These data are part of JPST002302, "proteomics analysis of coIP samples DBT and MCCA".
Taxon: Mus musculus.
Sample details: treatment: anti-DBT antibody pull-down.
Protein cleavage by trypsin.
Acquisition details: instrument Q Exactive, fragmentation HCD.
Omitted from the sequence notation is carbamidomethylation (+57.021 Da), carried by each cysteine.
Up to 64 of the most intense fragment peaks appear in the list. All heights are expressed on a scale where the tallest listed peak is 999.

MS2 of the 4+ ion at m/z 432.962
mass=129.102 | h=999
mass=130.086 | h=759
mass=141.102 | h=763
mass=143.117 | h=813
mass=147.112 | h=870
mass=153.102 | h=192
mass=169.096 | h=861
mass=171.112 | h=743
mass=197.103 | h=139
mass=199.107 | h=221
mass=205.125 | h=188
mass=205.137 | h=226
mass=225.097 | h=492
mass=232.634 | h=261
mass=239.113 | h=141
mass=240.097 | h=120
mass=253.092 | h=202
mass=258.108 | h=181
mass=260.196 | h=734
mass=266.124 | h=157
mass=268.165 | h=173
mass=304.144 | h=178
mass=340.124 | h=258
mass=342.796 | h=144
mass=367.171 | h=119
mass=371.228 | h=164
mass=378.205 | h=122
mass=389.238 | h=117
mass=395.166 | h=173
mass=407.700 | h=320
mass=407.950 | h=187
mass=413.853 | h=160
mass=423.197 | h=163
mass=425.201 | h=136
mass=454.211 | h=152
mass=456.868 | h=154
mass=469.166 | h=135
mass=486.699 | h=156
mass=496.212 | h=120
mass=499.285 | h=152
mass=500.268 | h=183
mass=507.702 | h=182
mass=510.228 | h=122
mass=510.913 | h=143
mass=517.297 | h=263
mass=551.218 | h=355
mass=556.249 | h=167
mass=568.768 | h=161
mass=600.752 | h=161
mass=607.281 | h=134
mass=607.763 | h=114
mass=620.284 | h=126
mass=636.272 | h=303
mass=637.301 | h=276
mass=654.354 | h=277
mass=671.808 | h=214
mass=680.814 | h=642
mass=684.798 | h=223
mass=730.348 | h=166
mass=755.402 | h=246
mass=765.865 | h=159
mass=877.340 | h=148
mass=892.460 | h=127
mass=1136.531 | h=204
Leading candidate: TPAVSHDEHTHQEIK [almost certain, 99%]
Elemental formula: C73H113N23O26; Explained intensity: 74%; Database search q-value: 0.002; From protein: Lipoamide acyltransferase component of branched-chain alpha-keto acid dehydrogenase complex, mitochondrial (Dbt, P53395); Protein positions: 153-167; Taxon: Mus musculus; Precursor neutral mass: 1727.819 Da; Peptide ends: one end was not made by the enzyme; Order not shown by the fragments: D7-E8
Fragment assignments:
147.112 → y1 +K
260.196 → y2 +I
389.238 → y3 +E
517.297 → y4 +Q
654.354 → y5 +H
755.402 → y6 +T
378.205 → y6^2
892.460 → y7 +H
1136.531 → y9 +DE
568.768 → y9^2
637.301 → y10^2 +H
425.201 → y10^3
680.814 → y11^2 +S
454.211 → y11^3
730.348 → y12^2 +V
765.865 → y13^2 +A
510.913 → y13^3
407.700 → y14^4 +P
199.107 → b2 +TP
129.102 → y1-18
130.086 → y1-17
371.228 → y3-18
499.285 → y4-18
500.268 → y4-17
671.808 → y11-18^2
171.112 → a2
141.102 → int PA-28
169.096 → int PA
197.103 → int SH-28
225.097 → int SH
239.113 → int HT
240.097 → int QE-18
253.092 → int HD
258.108 → int QE
266.124 → int HQ
268.165 → int PAV
340.124 → int SHD
367.171 → int THQ
395.166 → int HQE
469.166 → int SHDE
496.212 → int THQE
607.281 → int PAVSHD
407.950 → y14^4+i